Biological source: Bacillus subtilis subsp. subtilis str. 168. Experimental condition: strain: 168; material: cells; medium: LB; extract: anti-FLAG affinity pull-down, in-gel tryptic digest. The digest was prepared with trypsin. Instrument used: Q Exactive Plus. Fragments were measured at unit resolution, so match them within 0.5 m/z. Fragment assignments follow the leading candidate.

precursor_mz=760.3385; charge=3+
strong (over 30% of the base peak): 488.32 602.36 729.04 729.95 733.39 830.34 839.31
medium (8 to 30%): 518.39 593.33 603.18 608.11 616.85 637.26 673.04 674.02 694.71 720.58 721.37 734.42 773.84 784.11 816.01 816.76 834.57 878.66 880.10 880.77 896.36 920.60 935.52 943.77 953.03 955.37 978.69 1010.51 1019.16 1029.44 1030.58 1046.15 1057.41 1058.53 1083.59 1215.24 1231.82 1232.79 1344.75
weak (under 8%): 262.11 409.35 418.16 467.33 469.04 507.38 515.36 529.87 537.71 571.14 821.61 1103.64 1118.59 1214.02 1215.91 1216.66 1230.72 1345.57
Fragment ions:
y6	733.39
y5 or b6	602.36
b15-H2O²⁺ or y14-H2O²⁺	830.34
y14²⁺ or b15²⁺	839.31
y4 or b5	488.32
b10	1029.44
b12²⁺	673.04
y6 13C	734.42
y7	834.57
b14²⁺	773.84
b16²⁺ or y15²⁺	896.36
y18-H2O²⁺	1046.15
b10 13C	1030.58
y10-H2O²⁺	616.85
y8	935.52
y16-H2O²⁺	953.03
b12	1344.75
b12 13C	1345.57
b10²⁺	515.36
y2	262.11
Putative peptide: GLGEMNADQLWETTMNPESR
Confidence: 0.90
Modifications: none
Formula: C94H147N27O35S2
Mass error: -2.5 ppm
Organism: Bacillus subtilis
Measured neutral mass: 2277.994 Da
Order taken from the database: G1-L10, W11-E12, M15-E18, S19-R20